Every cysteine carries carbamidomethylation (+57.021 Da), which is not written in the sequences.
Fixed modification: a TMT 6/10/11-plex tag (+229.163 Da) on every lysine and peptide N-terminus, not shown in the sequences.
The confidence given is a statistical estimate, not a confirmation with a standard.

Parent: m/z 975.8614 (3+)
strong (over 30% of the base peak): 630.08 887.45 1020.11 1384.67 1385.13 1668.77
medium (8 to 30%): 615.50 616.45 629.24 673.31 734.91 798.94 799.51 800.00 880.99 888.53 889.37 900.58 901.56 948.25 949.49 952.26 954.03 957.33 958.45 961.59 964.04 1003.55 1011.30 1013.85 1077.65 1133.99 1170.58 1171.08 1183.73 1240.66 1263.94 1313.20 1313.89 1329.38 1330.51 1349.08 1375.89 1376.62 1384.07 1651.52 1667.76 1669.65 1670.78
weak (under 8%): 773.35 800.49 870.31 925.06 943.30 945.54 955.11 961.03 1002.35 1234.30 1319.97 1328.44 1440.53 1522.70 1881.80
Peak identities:
773.35 → y7
887.45 → y8
1002.35 → y9
1328.44 → y11
1667.76 → y14
1171.08 → y18++
1263.94 → y20++
1313.20 → y21++
673.31 → b5
630.08 → b8++
734.91 → b10++
799.51 → b11++
880.99 → b12++
1020.11 → b14++
1133.99 → b16++
1183.73 → b17++
1319.97 → b20++
1376.62 → b21++
1440.53 → y12-NH3
1011.30 → b14-H2O++
1240.66 → b18++ or b8-H2O
Suggested sequence: AVGESVQ(deam)KPLEYYDNNVNGTLR
Conf.: outside chance, 35%
Other contenders: AVGESVQKPLEYYDN(deam)NVNGTLR (outside chance, 5%)
The peaks do not settle the modification site.
Measured neutral mass: 2924.562 Da

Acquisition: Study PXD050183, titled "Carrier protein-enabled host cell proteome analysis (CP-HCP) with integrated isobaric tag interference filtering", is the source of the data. The specimen is from Escherichia coli. The protease used was trypsin. Which instrument and fragmentation? Orbitrap Fusion and CID. Fragment masses are of low resolution, good to about 0.5 m/z.